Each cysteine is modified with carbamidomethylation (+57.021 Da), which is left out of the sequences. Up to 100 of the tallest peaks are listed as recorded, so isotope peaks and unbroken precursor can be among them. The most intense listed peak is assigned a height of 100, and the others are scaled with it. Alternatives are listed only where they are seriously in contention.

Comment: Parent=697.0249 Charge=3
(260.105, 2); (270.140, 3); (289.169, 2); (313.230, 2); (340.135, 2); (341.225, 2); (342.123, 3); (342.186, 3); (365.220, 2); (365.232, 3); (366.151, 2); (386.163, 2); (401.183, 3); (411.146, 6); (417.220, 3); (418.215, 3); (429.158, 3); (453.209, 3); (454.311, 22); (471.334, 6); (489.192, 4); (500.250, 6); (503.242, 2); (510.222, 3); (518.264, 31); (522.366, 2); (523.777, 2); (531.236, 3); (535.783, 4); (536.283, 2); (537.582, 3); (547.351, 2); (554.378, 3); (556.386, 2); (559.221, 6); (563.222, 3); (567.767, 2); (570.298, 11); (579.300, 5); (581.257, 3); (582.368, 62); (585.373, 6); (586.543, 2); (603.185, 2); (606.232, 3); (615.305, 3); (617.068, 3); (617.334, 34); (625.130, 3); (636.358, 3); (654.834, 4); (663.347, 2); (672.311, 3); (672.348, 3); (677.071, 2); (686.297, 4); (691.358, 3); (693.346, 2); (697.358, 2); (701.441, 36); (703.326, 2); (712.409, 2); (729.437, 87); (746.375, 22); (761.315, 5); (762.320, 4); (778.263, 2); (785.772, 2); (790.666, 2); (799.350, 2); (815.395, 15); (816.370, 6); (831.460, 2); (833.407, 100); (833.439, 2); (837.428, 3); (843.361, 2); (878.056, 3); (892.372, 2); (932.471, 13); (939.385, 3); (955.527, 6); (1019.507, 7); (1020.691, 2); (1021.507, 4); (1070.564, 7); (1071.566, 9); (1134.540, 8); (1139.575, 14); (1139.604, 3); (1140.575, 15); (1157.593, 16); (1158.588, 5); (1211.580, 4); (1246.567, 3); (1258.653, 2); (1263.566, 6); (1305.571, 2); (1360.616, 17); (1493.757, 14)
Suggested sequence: RIAIQFPEDSVSEVTQNR (99%)
Calculated monoisotopic mass: 2088.0600 Da | Intensity explained: 76% | Backbone bonds with an ion: 13 of 17 | From protein: Inter-alpha-trypsin inhibitor heavy chain 2 (itih2, A0A8D0D569) | Location: 493-510 | Precursor neutral mass: 2088.053 Da
Ion assignments: 313.230 is a3, 341.225 is b3, 365.220 is b6 2+, 417.220 is y3, 429.158 is PEDS internal, 454.311 is b4, 489.192 is FPED internal, 500.250 is y4-H2O, 518.264 is y4, 535.783 is b9 2+, 536.283 is b9 2+ isotope, 554.378 is a5, 567.767 is y10 2+, 570.298 is b10-H2O 2+, 579.300 is b10 2+, 582.368 is b5, 617.334 is y5, 663.347 is b12-H2O 2+, 672.311 is y12-NH3 2+, 672.348 is b12 2+, 691.358 is p-NH3 3+, 701.441 is a6, 712.409 is b6-NH3, 729.437 is b6, 746.375 is y6, 815.395 is y7-H2O, 816.370 is y7-NH3, 833.407 is y7, 932.471 is y8, 955.527 is b8, 1019.507 is y9, 1070.564 is b9, 1134.540 is y10, 1139.575 is b10-H2O, 1140.575 is b10-NH3, 1157.593 is b10, 1158.588 is b10 isotope, 1246.567 is y11-NH3, 1263.566 is y11, 1360.616 is y12

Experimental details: Proteins were subjected to digestion with trypsin. MS instrument: timsTOF Pro.